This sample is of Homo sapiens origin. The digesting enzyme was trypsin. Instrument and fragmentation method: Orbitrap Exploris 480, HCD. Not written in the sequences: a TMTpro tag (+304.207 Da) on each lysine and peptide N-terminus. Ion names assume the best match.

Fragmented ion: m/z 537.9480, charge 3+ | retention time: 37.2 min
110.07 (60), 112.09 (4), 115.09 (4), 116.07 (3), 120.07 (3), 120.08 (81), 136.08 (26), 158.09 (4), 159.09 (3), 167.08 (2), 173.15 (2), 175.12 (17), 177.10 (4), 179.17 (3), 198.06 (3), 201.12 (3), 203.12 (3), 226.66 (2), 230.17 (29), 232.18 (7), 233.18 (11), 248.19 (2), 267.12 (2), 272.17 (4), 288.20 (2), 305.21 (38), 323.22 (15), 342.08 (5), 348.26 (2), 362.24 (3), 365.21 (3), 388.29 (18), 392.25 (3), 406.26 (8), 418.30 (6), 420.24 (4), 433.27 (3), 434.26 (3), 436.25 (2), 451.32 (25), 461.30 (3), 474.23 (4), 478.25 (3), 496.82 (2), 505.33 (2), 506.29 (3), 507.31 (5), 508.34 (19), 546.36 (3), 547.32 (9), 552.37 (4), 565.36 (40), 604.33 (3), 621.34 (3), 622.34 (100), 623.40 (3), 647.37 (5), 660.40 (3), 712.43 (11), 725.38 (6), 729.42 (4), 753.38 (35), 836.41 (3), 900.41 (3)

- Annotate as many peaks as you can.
  Imm-F	120.08
intact tag	305.21
b1	406.26
y1	451.32
b2	507.31
y2	508.34
y3	565.36
b3-H2O	604.33
b3	622.34
y4	712.43
a4	725.38
b4	753.38
b5-CH4SO	836.41
b5	900.41

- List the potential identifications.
  TTDMM[Oxidation]FGGK, almost certain